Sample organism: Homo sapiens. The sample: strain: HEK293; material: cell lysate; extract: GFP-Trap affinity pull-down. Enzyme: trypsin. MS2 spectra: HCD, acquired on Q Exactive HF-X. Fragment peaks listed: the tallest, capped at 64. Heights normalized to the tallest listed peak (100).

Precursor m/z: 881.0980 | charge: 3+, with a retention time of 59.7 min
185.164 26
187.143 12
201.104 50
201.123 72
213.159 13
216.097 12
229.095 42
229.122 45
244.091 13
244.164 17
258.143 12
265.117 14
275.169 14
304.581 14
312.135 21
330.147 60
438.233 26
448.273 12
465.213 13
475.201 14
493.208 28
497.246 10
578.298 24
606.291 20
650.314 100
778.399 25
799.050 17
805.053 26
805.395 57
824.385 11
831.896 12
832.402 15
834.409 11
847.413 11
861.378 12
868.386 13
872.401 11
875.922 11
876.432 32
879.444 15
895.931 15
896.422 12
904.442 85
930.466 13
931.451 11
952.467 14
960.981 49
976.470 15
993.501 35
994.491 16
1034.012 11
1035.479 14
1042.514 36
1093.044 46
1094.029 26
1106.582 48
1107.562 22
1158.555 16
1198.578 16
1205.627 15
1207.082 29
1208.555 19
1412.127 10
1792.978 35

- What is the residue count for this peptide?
  23 residues long.

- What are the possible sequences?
  VEPMTYLGSSQNEVLNTKPDYQK (99%)

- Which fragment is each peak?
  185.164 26 int. VL-CO
187.143 12 none
201.104 50 none
201.123 72 a(2)
213.159 13 int. VL
216.097 12 int. SQ
229.095 42 none
229.122 45 b(2)
244.091 13 int. NE
244.164 17 none
258.143 12 y(2)-NH3
265.117 14 int. TY
275.169 14 y(2)
304.581 14 none
312.135 21 int. PMT-H2O
330.147 60 int. PMT
438.233 26 y(3)
448.273 12 none
465.213 13 none
475.201 14 none
493.208 28 int. PMTY
497.246 10 y(8)++
578.298 24 none
606.291 20 int. PMTYL
650.314 100 y(5)
778.399 25 y(6)
799.050 17 none
805.053 26 y(21)+++
805.395 57 y(21)+++ isotope
824.385 11 none
831.896 12 none
832.402 15 y(14)++
834.409 11 b(7)
847.413 11 none
861.378 12 none
868.386 13 none
872.401 11 none
875.922 11 y(15)++
876.432 32 none
879.444 15 y(7)
895.931 15 y(16)-NH3++
896.422 12 none
904.442 85 y(16)++
930.466 13 none
931.451 11 none
952.467 14 y(17)-NH3++
960.981 49 y(17)++
976.470 15 y(8)-NH3
993.501 35 y(8)
994.491 16 none
1034.012 11 y(18)-NH3++
1035.479 14 none
1042.514 36 y(18)++
1093.044 46 y(19)++
1094.029 26 b(20)-NH3++
1106.582 48 y(9)
1107.562 22 none
1158.555 16 y(20)++
1198.578 16 y(21)-NH3++
1205.627 15 y(10)
1207.082 29 y(21)++
1208.555 19 none
1412.127 10 none
1792.978 35 none